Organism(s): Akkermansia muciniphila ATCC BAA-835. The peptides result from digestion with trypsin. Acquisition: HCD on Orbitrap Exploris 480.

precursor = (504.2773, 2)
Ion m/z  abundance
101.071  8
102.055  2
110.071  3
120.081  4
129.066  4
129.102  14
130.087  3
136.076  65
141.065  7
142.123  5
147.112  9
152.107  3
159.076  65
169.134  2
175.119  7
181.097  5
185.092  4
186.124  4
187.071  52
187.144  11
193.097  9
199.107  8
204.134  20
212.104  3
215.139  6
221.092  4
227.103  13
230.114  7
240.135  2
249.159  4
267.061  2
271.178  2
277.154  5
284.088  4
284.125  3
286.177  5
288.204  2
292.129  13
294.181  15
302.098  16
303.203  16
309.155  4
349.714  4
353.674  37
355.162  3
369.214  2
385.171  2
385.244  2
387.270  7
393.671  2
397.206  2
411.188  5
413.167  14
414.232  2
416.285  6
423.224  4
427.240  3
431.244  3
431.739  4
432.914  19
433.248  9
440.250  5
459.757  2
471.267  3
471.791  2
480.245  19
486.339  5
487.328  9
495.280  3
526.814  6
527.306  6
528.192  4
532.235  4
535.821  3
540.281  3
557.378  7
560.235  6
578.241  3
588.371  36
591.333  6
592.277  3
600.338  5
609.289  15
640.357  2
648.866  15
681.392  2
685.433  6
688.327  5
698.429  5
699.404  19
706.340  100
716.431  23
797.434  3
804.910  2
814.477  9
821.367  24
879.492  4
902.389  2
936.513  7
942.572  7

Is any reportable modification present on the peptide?
No, none to report.

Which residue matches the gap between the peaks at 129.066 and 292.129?
The distance between the peaks is 163.063, which fits the residue mass of tyrosine (Y), 163.063.

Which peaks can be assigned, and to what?
147.112 = y1, 204.134 = y2, 303.203 = y3, 416.285 = y4, 487.328 = y5, 588.371 = y6, 716.431 = y7, 879.492 = y8, 440.250 = y8++, 936.513 = y9, 129.066 = b2, 292.129 = b3, 592.277 = b6, 129.102 = y1-H2O, 130.087 = y1-NH3, 186.124 = y2-H2O, 286.177 = y3-NH3, 699.404 = y7-NH3, 349.714 = y7-H2O++, 431.244 = y8-H2O++, 431.739 = y8-NH3++, 459.757 = y9-H2O++, 688.327 = b7-NH3, 101.071 = a2, 385.244 = internal TAIV, 414.232 = internal QTAI, 136.076 = imm. Y

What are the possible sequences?
1. AGYQTAIVGK | 90%
Likely co-fragmented peptide: DADPEGEFK, 2+, precursor 504.22. Ions: 187.071 = b2, 294.181 = y2, 302.098 = b3, 423.224 = y3, 480.245 = y4, 528.192 = b5, 609.289 = y5, 706.340 = y6, 821.367 = y7